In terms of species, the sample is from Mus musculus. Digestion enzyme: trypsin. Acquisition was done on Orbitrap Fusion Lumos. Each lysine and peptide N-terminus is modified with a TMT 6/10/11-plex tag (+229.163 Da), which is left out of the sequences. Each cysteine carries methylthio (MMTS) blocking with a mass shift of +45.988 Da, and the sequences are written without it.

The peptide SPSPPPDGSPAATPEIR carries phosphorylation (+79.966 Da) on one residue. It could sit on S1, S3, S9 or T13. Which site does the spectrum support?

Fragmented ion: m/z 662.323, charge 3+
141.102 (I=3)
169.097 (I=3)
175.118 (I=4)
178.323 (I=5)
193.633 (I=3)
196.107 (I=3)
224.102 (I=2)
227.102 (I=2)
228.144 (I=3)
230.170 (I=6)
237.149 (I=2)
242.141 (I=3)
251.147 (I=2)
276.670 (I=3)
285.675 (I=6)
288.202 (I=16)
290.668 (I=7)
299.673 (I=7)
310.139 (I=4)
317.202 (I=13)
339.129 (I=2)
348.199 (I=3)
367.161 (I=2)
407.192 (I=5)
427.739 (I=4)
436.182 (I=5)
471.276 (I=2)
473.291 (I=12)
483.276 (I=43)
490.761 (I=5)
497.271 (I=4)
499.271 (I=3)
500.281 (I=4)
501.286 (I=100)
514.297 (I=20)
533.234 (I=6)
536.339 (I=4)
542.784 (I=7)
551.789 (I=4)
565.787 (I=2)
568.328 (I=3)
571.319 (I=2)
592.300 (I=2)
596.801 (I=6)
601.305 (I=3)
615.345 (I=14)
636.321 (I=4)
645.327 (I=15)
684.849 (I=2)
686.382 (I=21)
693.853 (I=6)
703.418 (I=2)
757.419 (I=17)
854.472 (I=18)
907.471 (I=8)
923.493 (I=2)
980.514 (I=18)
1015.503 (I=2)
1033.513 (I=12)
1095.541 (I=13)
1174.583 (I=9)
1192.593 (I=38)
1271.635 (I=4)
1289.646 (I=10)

When tested against y6 at 686.382, y7 at 757.419 and y8 at 854.472, the placement at S9 holds and the placement at T13 does not. Looking at b3 at 501.286 and b7 at 907.471, the match is with S9, not with S3. Judged by b1 at 317.202, b3 at 501.286 and b7 at 907.471, the fit is to S9 and not to S1. The modification lies on S9, hence SPSPPPDGS(ph)PAATPEIR.

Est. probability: 0.99
Marked peaks:
  175.118 y1
  288.202 y2
  514.297 y4
  615.345 y5
  686.382 y6
  757.419 y7
  854.472 y8
  427.739 y8 2+
  317.202 b1
  501.286 b3
  907.471 b7
  497.271 y4-NH3
  923.493 y9-H3PO4
  980.514 y10-H3PO4
  490.761 y10-H3PO4 2+
  1095.541 y11-H3PO4
  1192.593 y12-H3PO4
  596.801 y12-H3PO4 2+
  1289.646 y13-H3PO4
  645.327 y13-H3PO4 2+
  693.853 y14-H3PO4 2+
  483.276 b3-H2O
  1033.513 b9-H3PO4
  473.291 a3
  141.102 internal PA-CO
  169.097 internal PA
  227.102 internal PE
  310.139 internal PPD
  367.161 internal PPDG
  407.192 internal PPPD
  230.170 intact tag